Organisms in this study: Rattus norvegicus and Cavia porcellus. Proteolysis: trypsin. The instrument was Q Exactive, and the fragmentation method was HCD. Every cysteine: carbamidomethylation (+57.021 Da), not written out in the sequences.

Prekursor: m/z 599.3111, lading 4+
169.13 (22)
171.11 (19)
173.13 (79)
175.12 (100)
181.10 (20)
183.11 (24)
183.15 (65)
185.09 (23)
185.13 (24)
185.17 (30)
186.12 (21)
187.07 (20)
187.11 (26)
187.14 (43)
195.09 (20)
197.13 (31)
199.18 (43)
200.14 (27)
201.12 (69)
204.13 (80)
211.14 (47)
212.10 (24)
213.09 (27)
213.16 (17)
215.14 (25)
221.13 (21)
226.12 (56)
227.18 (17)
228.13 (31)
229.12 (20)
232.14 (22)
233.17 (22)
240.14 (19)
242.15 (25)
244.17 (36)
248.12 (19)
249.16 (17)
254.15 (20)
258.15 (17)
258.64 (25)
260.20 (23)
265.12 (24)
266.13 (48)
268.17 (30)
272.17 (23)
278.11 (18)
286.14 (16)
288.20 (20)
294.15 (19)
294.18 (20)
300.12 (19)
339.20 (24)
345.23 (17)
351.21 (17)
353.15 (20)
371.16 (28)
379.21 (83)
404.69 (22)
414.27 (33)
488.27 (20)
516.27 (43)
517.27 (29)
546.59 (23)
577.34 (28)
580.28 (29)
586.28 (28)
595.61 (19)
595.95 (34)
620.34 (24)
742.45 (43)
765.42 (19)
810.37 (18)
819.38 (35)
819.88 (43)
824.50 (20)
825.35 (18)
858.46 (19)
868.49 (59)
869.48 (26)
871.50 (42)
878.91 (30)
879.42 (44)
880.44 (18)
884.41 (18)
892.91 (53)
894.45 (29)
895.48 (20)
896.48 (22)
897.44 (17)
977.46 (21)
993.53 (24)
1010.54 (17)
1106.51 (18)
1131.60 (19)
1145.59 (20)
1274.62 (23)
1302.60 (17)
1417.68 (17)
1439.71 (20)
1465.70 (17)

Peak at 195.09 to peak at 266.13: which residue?
Difference 71.04, in line with alanine (A) (residue mass 71.04).

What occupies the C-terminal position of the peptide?
Lysine (K).

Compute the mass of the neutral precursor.
2393.215 Da = 4 × (m/z − 1.00728).

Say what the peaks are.
m/z 379.21: b4
m/z 204.13: y2
m/z 892.91: b14(2+)
m/z 266.13: b3
m/z 516.27: b5
m/z 819.88: b13(2+) iso1
m/z 819.38: b13(2+)
m/z 595.95: b14(3+) iso1
m/z 414.27: y4
m/z 268.17: internal PIG
m/z 187.11: y2-17
m/z 258.64: b5(2+)
m/z 242.15: internal GAL
m/z 546.59: b13(3+)
m/z 404.69: b7(2+)
m/z 186.12: y2-18
m/z 294.18: internal PVP
m/z 195.09: b2
m/z 595.61: b14(3+)
m/z 248.12: b3-18
m/z 858.46: y14(2+)
m/z 884.41: b14-17(2+)
m/z 810.37: b13-18(2+)
m/z 351.21: a4

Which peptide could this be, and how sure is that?
HGALHYESYYRPYFPVPIGK (0.99)

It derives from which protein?
Complement factor H (LOC100733902, H0V657, Cavia porcellus), residues 343 to 362.

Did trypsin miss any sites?
Zero.

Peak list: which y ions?
y2, y4 and y14.

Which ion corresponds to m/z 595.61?
The m/z 595.61 peak is b14(3+), meaning the first 14 residues (HGALHYESYYRPYF), charge 3+.